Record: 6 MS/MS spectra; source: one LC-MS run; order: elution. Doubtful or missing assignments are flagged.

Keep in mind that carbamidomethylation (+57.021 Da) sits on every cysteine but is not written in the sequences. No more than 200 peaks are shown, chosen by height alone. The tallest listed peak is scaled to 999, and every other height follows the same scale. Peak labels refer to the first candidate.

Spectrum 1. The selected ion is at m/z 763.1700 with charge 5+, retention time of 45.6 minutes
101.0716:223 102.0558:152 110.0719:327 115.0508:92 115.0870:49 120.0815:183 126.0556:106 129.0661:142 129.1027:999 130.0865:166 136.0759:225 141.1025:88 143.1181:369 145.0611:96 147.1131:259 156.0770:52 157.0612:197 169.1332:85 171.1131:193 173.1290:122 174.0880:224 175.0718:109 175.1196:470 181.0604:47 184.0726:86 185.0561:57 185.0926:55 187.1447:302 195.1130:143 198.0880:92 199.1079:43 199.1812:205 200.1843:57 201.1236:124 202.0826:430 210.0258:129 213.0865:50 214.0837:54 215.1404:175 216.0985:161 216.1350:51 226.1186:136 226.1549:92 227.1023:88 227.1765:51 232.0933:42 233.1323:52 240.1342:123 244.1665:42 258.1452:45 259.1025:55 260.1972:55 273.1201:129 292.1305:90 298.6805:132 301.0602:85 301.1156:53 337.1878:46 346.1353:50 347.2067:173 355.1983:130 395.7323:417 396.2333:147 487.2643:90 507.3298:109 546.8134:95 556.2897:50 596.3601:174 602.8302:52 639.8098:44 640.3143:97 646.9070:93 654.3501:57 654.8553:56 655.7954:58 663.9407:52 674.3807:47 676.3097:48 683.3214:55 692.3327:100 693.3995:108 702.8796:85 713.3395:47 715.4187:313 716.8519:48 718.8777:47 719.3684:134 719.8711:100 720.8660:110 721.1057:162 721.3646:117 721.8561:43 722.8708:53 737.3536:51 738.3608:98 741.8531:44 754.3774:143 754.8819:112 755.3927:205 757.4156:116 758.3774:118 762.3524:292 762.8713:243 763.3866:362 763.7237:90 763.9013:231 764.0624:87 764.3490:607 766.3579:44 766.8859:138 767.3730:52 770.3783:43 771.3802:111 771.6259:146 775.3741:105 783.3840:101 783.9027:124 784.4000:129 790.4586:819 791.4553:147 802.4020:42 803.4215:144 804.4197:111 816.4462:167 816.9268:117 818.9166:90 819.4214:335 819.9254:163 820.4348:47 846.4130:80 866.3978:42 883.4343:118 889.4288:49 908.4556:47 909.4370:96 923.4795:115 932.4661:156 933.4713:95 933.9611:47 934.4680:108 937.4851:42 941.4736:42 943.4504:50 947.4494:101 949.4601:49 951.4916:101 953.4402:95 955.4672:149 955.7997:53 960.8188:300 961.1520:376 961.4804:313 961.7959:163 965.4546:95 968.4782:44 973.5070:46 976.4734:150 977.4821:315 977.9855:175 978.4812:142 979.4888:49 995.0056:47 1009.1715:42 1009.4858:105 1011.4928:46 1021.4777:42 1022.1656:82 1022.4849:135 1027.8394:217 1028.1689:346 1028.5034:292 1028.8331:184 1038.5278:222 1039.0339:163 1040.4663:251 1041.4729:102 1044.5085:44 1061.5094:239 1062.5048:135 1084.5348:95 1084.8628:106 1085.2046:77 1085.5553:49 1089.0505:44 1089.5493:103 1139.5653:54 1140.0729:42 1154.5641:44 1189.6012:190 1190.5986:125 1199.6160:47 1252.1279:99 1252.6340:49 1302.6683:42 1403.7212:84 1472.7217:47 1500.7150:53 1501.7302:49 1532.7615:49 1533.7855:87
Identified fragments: 175.1196 y1, 674.3807 y5, 803.4215 y6, 932.4661 y7, 1061.5094 y8, 1189.6012 y9, 1302.6683 y10, 1403.7212 y11, 1532.7615 y12, 766.8859 y12^2, 937.4851 y15^2, 1038.5278 y17^2, 1089.0505 y18^2, 1139.5653 y19^2, 909.4370 y23^3, 960.8188 y25^3, 1027.8394 y28^3, 1084.5348 y30^3, 202.0826 b2, 259.1025 b3, 346.1353 b4, 655.7954 b15^2, 758.3774 y12-17^2, 1199.6160 y20-17^2, 184.0726 b2-18, 185.0561 b2-17, 174.0880 a2, 214.0837 internal SGS-18, 232.0933 internal SGS, 273.1201 internal SQG, 101.0716 Imm-Q, 102.0558 Imm-E, 110.0719 Imm-H, 804.4197 y6+i, 933.4713 y7+i, 934.4680 y7+2i, 961.1520 y25^3+i, 961.4804 y25^3+2i, 1028.1689 y28^3+i, 1028.5034 y28^3+2i, 1028.8331 y28^3+3i, 1039.0339 y17^2+i, 1062.5048 y8+i, 1084.8628 y30^3+i, 1085.2046 y30^3+2i, 1089.5493 y18^2+i, 1140.0729 y19^2+i, 1190.5986 y9+i
Leading candidate: NSGSSQGLGGSPGSHSHTTMANKVETLKEEEEELKR - very likely, 90%
Mass error: +1.5 ppm
Backbone bonds with an ion: 21 of 35
Precursor neutral mass: 3810.814 Da

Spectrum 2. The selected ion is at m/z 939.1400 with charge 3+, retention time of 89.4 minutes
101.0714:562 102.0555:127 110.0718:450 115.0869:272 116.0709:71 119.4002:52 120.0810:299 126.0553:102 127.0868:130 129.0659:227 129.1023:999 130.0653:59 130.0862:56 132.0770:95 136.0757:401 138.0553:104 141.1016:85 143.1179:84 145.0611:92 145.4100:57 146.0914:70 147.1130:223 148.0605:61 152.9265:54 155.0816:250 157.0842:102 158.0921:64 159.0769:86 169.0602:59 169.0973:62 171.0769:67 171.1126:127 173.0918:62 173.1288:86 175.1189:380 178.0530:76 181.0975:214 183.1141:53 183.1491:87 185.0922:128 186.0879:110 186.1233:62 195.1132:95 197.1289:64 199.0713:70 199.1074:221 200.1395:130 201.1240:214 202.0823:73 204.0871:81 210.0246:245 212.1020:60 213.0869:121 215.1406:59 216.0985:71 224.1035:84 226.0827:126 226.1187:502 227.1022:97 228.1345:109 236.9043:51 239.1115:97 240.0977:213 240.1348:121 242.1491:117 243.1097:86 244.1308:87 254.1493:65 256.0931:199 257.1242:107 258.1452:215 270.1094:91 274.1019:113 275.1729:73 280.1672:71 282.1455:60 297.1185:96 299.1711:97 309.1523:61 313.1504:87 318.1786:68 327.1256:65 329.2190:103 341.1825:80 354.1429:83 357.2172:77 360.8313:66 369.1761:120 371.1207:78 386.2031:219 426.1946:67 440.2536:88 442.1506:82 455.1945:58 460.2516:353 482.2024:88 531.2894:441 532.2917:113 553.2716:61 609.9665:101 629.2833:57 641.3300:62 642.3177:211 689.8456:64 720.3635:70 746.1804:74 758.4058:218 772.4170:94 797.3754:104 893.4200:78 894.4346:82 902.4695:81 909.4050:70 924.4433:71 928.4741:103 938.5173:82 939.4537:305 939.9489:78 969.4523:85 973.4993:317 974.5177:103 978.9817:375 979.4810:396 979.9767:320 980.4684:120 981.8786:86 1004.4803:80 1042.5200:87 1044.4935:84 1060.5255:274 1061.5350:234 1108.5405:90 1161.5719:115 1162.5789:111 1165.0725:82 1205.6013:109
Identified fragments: 147.1130 y1, 275.1729 y2, 460.2516 y4, 531.2894 y5, 772.4170 y7, 973.4993 y10, 1060.5255 y11, 1161.5719 y12, 244.1308 b3, 357.2172 b4, 928.4741 b10, 1042.5200 b11, 129.1023 y1-18, 130.0862 y1-17, 258.1452 y2-17, 386.2031 y3-17, 642.3177 y6-17, 169.0973 b2-18, 226.1187 b3-18, 797.3754 b9-18, 329.2190 a4, 202.0823 internal SGG, 256.0931 internal SDA-18, 257.1242 internal QAG, 274.1019 internal SDA, 299.1711 internal GLQ, 101.0714 Imm-Q, 532.2917 y5+i, 1061.5350 y11+i, 1162.5789 y12+i
Leading candidate: VSGLQGSDALNIQQNQTSGGSLQAGQQK at M+1 - very likely, 90%
Backbone bonds with an ion: 12 of 27
Precursor neutral mass: 2814.398 Da (M+1 peak)

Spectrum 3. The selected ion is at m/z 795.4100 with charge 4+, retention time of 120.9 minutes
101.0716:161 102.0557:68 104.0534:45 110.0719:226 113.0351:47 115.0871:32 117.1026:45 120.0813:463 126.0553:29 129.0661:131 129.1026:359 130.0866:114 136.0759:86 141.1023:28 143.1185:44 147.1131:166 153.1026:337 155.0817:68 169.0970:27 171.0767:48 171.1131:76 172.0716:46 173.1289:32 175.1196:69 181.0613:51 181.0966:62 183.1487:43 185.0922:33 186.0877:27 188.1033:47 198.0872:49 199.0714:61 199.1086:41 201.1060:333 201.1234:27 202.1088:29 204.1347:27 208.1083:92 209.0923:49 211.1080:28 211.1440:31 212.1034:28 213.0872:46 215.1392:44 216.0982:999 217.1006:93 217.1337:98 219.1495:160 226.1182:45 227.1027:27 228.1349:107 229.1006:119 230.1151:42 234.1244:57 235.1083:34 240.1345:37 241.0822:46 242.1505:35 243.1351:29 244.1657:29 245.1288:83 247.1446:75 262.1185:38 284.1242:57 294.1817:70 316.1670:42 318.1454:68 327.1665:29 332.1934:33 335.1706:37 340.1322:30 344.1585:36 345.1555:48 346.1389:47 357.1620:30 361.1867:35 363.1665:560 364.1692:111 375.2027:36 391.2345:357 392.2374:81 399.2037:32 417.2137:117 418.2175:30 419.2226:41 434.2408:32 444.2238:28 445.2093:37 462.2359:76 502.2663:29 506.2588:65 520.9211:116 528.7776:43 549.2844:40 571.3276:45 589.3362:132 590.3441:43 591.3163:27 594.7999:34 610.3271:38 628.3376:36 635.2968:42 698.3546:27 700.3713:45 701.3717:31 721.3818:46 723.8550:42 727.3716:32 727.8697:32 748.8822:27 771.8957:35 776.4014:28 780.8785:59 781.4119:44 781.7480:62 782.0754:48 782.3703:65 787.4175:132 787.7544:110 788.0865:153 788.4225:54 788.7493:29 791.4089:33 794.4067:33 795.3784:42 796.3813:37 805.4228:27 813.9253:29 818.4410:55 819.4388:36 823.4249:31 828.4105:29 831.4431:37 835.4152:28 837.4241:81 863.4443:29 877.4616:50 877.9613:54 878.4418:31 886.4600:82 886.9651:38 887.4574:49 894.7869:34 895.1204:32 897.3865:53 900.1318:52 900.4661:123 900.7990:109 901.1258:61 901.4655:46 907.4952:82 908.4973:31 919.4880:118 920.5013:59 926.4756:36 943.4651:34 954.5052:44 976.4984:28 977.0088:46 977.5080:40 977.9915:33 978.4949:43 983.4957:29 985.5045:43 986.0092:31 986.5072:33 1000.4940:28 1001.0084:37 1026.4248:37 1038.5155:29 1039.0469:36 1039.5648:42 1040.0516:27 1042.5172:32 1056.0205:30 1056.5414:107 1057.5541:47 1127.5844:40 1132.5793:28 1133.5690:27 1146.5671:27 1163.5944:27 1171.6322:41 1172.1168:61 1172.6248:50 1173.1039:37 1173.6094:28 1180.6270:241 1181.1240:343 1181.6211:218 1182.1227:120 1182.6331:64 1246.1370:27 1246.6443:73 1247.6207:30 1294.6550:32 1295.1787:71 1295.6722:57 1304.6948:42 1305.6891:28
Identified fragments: 147.1131 y1, 294.1817 y2, 391.2345 y3, 589.3362 y5, 818.4410 y7, 919.4880 y8, 1056.5414 y9, 528.7776 y9^2, 1127.5844 y10, 419.2226 y11^3, 727.3716 y13^2, 1180.6270 y22^2, 787.4175 y22^3, 1246.1370 y23^2, 863.4443 y24^3, 216.0982 b2, 363.1665 b3, 462.2359 b4, 129.1026 y1-18, 130.0866 y1-17, 571.3276 y5-18, 700.3713 y6-17, 1172.1168 y22-17^2, 198.0872 b2-18, 199.0714 b2-17, 345.1555 b3-18, 346.1389 b3-17, 444.2238 b4-18, 445.2093 b4-17, 188.1033 a2, 335.1706 a3, 434.2408 a4, 143.1185 internal GL-28, 155.0817 internal PG, 171.1131 internal GL, 173.1289 internal SL-28, 181.0966 internal PT-18, 183.1487 internal LP-28, 185.0922 internal PS, 199.1086 internal PT, 201.1060 internal PM-28, 201.1234 internal SL, 211.1440 internal LP, 212.1034 internal TQ-18, 217.1337 internal PF-28, 219.1495 internal FV-28, 226.1182 internal QP, 228.1349 internal VQ, 229.1006 internal PM, 230.1151 internal TQ, 234.1244 internal NF-28, 245.1288 internal PF, 247.1446 internal FV, 262.1185 internal NF, 284.1242 internal PGE, 327.1665 internal PTQ, 357.1620 internal QPM, 361.1867 internal NFV, 375.2027 internal FVQ, 610.3271 internal PGEGLR, 101.0716 Imm-Q, 102.0557 Imm-E, 104.0534 Imm-M, 110.0719 Imm-H, 120.0813 Imm-F, 202.1088 internal PM-28+i, 217.1006 b2+i, 364.1692 b3+i, 392.2374 y3+i, 590.3441 y5+i, 701.3717 y6-17+i, 727.8697 y13^2+i, 787.7544 y22^3+i, 788.0865 y22^3+2i, 788.4225 y22^3+3i, 819.4388 y7+i, 1057.5541 y9+i, 1172.6248 y22-17^2+i, 1181.1240 y22^2+i, 1181.6211 y22^2+2i, 1182.1227 y22^2+3i, 1246.6443 y23^2+i
Leading candidate: TNFVQPMPGEGLRPSLPTQAHTTQPTPFK at M+1 - very likely, 90%
Backbone bonds with an ion: 16 of 28
Precursor neutral mass: 3177.611 Da (M+1 peak)

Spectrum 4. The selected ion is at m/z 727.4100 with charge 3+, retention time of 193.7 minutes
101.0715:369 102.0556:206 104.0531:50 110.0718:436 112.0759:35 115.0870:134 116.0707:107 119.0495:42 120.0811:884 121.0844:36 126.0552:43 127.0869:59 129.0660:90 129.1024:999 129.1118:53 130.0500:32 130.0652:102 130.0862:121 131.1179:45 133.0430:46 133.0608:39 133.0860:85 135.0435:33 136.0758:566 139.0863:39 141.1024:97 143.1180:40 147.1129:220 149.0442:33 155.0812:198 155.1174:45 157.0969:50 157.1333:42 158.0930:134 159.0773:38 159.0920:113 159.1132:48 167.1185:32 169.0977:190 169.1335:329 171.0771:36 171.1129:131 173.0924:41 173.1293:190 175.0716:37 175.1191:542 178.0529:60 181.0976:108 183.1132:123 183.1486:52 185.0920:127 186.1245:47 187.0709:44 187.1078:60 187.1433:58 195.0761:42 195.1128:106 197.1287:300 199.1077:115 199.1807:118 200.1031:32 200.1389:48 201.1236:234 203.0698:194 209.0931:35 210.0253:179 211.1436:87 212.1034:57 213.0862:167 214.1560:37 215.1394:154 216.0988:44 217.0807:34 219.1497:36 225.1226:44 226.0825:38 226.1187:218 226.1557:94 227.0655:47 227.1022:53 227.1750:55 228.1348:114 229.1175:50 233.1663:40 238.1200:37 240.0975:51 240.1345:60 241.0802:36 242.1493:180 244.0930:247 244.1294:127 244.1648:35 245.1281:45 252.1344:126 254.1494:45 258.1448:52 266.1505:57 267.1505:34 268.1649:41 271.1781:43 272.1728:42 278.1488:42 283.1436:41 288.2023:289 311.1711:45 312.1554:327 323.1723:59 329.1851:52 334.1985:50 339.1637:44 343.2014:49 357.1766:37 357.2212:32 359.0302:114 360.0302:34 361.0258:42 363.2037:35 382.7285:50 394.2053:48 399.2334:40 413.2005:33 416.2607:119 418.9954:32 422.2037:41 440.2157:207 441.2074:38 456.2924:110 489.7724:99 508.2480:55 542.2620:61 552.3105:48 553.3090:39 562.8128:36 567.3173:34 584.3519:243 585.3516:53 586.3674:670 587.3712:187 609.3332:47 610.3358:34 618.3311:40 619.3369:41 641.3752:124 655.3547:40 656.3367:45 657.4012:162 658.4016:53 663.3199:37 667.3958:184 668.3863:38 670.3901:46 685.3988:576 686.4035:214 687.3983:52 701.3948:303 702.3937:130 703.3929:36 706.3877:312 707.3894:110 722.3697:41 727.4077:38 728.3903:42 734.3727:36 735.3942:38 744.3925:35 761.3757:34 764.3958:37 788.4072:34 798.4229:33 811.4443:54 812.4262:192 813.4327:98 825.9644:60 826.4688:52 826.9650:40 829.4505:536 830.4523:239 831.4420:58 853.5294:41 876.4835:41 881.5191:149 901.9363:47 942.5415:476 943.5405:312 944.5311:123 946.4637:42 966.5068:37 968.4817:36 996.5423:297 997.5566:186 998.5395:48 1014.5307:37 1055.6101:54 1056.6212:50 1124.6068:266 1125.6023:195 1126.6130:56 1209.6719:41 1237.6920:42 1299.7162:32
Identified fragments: 175.1191 y1, 288.2023 y2, 416.2607 y3, 586.3674 y5, 701.3948 y6, 829.4505 y7, 942.5415 y8, 1055.6101 y9, 357.2212 b3, 456.2924 b4, 584.3519 b5, 685.3988 b6, 343.2014 b6^2, 881.5191 b8, 996.5423 b9, 1124.6068 b10, 562.8128 b10^2, 1237.6920 b11, 158.0930 y1-17, 271.1781 y2-17, 399.2334 y3-17, 811.4443 y7-18, 812.4262 y7-17, 127.0869 b2-17^2, 567.3173 b5-17, 667.3958 b6-18, 334.1985 b6-18^2, 382.7285 b7-18^2, 489.7724 b9-18^2, 129.1118 a1, 657.4012 a6, 853.5294 a8, 312.1554 internal PVD, 357.1766 internal DQL, 413.2005 internal TPVD, 440.2157 internal PVDQ, 101.0715 Imm-Q, 585.3516 b5+i, 587.3712 y5+i, 658.4016 a6+i, 686.4035 b6+i, 702.3937 y6+i, 703.3929 y6+2i, 813.4327 y7-17+i, 830.4523 y7+i, 943.5405 y8+i, 1056.6212 y9+i, 1125.6023 b10+i, 1126.6130 b10+2i
Leading candidate: RISVQTPVDQLLQDGLQLR at M+1 - very likely, 90%
Backbone bonds with an ion: 14 of 18
Precursor neutral mass: 2179.208 Da (M+1 peak)

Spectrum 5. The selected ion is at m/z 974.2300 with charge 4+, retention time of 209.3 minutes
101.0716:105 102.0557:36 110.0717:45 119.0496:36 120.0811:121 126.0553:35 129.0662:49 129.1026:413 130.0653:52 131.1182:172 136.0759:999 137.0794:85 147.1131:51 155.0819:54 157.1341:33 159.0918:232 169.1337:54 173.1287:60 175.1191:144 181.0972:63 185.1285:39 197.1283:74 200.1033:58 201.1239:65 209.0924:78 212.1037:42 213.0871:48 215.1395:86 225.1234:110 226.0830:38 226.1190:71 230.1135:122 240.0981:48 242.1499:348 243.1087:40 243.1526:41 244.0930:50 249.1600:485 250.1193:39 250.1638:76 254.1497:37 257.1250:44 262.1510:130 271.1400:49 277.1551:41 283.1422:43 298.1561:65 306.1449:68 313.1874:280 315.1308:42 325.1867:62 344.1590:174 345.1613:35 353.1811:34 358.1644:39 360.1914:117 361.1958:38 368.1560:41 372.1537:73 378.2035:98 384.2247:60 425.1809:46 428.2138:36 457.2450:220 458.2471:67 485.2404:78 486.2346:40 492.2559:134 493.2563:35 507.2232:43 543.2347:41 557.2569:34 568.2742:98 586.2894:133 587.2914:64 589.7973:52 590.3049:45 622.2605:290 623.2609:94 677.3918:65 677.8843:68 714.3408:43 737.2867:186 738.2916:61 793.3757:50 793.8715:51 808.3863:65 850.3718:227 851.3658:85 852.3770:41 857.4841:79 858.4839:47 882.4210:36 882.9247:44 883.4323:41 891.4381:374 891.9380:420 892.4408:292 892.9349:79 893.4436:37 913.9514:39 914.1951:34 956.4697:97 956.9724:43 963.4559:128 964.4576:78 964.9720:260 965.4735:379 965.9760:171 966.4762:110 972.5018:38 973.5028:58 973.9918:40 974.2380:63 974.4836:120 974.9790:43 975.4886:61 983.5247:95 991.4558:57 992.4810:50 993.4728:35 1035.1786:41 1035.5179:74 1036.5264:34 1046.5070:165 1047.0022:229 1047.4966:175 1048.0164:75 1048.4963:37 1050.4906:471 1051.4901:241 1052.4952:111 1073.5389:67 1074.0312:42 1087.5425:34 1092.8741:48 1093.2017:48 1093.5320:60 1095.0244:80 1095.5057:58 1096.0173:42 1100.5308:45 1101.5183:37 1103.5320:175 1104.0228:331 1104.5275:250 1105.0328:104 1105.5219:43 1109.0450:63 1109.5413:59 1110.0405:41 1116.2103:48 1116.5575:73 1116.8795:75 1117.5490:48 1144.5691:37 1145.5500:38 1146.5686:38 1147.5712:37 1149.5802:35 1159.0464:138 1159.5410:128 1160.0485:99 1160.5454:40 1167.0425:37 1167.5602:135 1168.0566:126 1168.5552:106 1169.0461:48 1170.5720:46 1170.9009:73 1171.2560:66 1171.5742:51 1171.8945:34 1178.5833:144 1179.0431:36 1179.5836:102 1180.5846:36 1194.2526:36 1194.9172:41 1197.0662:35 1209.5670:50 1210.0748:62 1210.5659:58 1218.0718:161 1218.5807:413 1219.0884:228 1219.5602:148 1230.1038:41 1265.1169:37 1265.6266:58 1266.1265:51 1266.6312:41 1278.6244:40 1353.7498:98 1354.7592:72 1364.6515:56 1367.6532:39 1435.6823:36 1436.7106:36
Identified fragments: 175.1191 y1, 262.1510 y2, 622.2605 y5, 737.2867 y6, 850.3718 y7, 963.4559 y8, 1050.4906 y9, 1178.5833 y10, 589.7973 y10^2, 1364.6515 y11, 1092.8741 y28^3, 242.1499 b2, 313.1874 b3, 384.2247 b4, 1219.5602 b12, 1109.0450 b20^2, 1230.1038 b22^2, 225.1234 b2-17, 1100.5308 b20-17^2, 244.0930 internal AGD, 271.1400 internal QAA, 306.1449 internal AAY, 101.0716 Imm-Q, 102.0557 Imm-E, 136.0759 Imm-Y, 159.0918 Imm-W, 137.0794 Imm-Y+i, 243.1526 b2+i, 623.2609 y5+i, 738.2916 y6+i, 964.4576 y8+i, 1051.4901 y9+i, 1052.4952 y9+2i, 1093.2017 y28^3+i, 1093.5320 y28^3+2i, 1109.5413 b20^2+i, 1110.0405 b20^2+2i, 1179.5836 y10+i, 1180.5846 y10+2i
Leading candidate: LQAAYAGDKADDIQKREN(deam)EVLEAWKSLLDACESR - toss-up, 60%; or LQAAYAGDKADDIQ(deam)KRENEVLEAWKSLLDACESR - long shot, 30%
Precursor neutral mass: 3892.891 Da

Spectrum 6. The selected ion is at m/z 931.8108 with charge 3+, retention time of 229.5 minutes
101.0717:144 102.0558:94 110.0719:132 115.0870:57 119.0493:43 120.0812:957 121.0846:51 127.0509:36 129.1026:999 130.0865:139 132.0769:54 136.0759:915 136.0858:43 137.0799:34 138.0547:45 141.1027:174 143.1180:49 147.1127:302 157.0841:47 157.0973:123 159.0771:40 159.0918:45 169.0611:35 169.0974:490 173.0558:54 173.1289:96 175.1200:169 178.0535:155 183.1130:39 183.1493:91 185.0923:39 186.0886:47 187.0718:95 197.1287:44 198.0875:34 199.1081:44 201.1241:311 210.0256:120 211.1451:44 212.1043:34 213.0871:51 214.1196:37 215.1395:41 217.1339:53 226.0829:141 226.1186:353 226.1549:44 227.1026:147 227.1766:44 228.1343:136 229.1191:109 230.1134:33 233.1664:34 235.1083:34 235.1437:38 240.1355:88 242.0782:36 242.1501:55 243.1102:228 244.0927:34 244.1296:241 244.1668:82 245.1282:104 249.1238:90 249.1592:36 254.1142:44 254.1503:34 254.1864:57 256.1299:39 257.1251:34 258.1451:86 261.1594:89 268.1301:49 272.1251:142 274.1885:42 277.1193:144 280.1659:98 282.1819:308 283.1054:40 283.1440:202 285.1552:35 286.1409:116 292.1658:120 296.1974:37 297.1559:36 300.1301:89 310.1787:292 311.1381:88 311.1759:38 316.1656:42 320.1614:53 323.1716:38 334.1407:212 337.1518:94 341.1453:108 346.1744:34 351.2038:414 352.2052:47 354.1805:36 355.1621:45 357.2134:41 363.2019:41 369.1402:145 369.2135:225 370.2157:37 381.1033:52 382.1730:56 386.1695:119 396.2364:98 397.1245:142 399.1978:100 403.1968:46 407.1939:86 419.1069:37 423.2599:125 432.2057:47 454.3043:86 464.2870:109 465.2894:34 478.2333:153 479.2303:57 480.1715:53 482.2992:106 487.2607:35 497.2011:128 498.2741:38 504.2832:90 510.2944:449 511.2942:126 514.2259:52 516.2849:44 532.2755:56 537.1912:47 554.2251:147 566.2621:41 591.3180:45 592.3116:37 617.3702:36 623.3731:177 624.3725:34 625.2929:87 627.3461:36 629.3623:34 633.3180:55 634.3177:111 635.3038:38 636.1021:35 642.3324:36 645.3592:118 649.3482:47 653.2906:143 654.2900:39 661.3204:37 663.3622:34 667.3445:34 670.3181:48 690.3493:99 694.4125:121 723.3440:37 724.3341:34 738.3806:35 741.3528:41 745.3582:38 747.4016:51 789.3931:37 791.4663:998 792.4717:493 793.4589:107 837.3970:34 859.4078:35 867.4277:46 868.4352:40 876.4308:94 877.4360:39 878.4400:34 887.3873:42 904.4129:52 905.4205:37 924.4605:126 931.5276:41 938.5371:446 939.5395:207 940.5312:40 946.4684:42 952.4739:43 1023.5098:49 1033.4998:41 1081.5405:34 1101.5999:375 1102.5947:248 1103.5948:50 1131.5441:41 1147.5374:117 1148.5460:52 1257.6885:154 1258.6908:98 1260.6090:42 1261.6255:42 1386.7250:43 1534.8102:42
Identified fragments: 147.1127 y1, 310.1787 y2, 423.2599 y3, 510.2944 y4, 623.3731 y5, 694.4125 y6, 791.4663 y7, 396.2364 y7^2, 938.5371 y8, 1101.5999 y9, 1257.6885 y11, 1386.7250 y12, 173.0558 b2, 272.1251 b3, 386.1695 b4, 514.2259 b5, 670.3181 b7, 741.3528 b8, 904.4129 b9, 1147.5374 b11, 1260.6090 b12, 129.1026 y1-18, 130.0865 y1-17, 292.1658 y2-18, 254.1142 b3-18, 369.1402 b4-17, 497.2011 b5-17, 554.2251 b6-17, 653.2906 b7-17, 723.3440 b8-18, 724.3341 b8-17, 887.3873 b9-17, 244.1296 a3, 141.1027 internal PA-28, 157.0973 internal GV, 159.0771 internal EG-28, 169.0611 internal EG-18, 169.0974 internal PA, 173.1289 internal IS-28, 183.1130 internal IS-18, 186.0886 internal QG, 187.0718 internal EG, 201.1241 internal IS, 214.1196 internal VN, 217.1339 internal FP-28, 228.1343 internal GVA, 229.1191 internal DI, 233.1664 internal IF-28, 235.1083 internal AY, 243.1102 internal NQ, 245.1282 internal FP, 249.1238 internal FE-28, 261.1594 internal IF, 268.1301 internal EGV-18, 277.1193 internal FE, 282.1819 internal PAI, 283.1440 internal YF-28, 285.1552 internal QGV, 286.1409 internal EGV, 300.1301 internal NQG, 311.1381 internal YF, 316.1656 internal FPA, 320.1614 internal GVY, 334.1407 internal FEG, 357.2134 internal KDI, 363.2019 internal AYK, 369.2135 internal PAIS, 399.1978 internal GVNQ, 407.1939 internal YKD, 478.2333 internal AYKD, 479.2303 internal YFPA, 482.2992 internal PAISL, 504.2832 internal KDIF, 645.3592 internal PAISLY, 101.0717 Imm-Q, 102.0558 Imm-E, 120.0812 Imm-F, 136.0759 Imm-Y, 121.0846 Imm-F+i, 137.0799 Imm-Y+i, 370.2157 internal PAIS+i, 511.2942 y4+i, 624.3725 y5+i, 654.2900 b7-17+i, 792.4717 y7+i, 905.4205 b9+i, 939.5395 y8+i, 1102.5947 y9+i, 1103.5948 y9+2i, 1148.5460 b11+i, 1258.6908 y11+i
Leading candidate: N(deam)GVNQGVAYKDIFEGVYFPAISLYK - near certain, 99%
Mass error: +1.6 ppm
Backbone bonds with an ion: 20 of 24
Precursor neutral mass: 2792.411 Da

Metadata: The sample under study is from Homo sapiens. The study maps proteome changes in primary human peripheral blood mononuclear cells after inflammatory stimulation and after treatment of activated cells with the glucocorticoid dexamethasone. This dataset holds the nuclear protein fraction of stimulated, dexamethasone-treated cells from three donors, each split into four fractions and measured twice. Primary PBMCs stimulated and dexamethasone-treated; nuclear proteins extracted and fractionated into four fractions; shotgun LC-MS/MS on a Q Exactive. Digestion protease: trypsin. For these spectra the fragmentation method was HCD.